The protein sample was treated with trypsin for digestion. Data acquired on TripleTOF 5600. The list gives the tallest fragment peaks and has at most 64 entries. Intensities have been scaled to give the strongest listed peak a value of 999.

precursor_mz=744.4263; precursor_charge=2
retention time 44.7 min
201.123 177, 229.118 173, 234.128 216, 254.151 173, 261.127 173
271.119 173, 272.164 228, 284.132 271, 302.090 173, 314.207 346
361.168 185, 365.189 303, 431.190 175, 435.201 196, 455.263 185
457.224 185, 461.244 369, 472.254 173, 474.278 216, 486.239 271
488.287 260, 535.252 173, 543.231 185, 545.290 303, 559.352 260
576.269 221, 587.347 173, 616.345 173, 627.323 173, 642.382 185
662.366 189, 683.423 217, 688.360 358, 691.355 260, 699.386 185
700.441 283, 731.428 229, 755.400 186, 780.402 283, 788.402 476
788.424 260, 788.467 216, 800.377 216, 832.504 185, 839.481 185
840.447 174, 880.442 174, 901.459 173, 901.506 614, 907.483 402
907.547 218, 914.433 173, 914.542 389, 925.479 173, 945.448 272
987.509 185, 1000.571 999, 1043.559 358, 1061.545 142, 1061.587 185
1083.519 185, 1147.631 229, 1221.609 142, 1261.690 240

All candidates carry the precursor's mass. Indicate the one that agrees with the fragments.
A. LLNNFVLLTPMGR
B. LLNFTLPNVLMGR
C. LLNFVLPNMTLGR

C, LLNFVLPNMTLGR. Number of matched b and y ions: 3 for A, 4 for B and 9 for C.

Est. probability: 99%
Peak annotations: 1000.571 y9; 901.506 y8; 788.402 y7; 700.441 b6; 488.287 b4; 691.355 y6; 1261.690 y11; 1147.631 y10; 683.423 b6-NH3; 587.347 b5